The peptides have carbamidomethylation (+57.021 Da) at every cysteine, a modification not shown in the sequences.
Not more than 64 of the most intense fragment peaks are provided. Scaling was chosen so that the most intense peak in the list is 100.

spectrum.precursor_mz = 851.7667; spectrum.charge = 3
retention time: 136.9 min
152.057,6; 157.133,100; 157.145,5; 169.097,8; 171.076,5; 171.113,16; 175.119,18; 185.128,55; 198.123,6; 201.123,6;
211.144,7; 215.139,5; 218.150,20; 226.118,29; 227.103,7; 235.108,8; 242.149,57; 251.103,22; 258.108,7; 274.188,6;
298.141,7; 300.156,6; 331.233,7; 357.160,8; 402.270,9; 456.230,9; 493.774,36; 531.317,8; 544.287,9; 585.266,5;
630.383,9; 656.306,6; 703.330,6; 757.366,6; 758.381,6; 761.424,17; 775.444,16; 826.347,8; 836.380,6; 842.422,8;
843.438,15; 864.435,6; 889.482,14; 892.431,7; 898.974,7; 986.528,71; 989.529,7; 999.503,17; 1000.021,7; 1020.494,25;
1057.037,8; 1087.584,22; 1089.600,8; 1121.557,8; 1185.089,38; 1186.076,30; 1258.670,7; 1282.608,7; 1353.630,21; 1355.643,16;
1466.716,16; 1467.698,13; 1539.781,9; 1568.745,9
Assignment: ALGAEDSLIQFEGLTPQMVEALAK with a sodium ion in place of a proton (+21.982 Da) (unlocalised)
Chance of being right: 90%
Could also be: n/a
From protein: Transcription termination/antitermination protein NusA (nusA, Q5LWL2)
Organism: Ruegeria pomeroyi
Observed mass: 2552.278 Da
Marked peaks: [(157.13, "a2"), (171.11, "int(LG)"), (185.13, "b2"), (198.12, "int(PQ-CO)"), (201.12, "y2-NH3"), (215.14, "int(LT)"), (218.15, "y2"), (226.12, "int(PQ)"), (242.15, "b3"), (258.11, "int(GAE)"), (300.16, "int(VEA)"), (331.23, "y3"), (357.16, "int(PQM)"), (402.27, "y4"), (456.23, "int(PQMV)"), (493.77, "y9++"), (531.32, "y5"), (544.29, "y10++"), (585.27, "int(PQMVE)"), (630.38, "y6"), (656.31, "int(PQMVEA)"), (757.37, "b8"), (761.42, "y7"), (842.42, "y15++"), (889.48, "y8"), (898.97, "y16++"), (986.53, "y9"), (1087.58, "y10"), (1185.09, "y22++"), (1353.63, "b13"), (1466.72, "b14")]

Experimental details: Species listed for the study: Alteromonas macleodii and Ruegeria pomeroyi DSS-3. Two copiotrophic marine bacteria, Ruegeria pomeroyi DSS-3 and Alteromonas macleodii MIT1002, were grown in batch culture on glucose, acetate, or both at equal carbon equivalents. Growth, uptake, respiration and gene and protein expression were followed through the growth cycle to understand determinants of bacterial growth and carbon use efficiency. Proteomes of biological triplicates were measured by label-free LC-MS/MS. Proteolysis was carried out with trypsin. Which instrument? Orbitrap Fusion.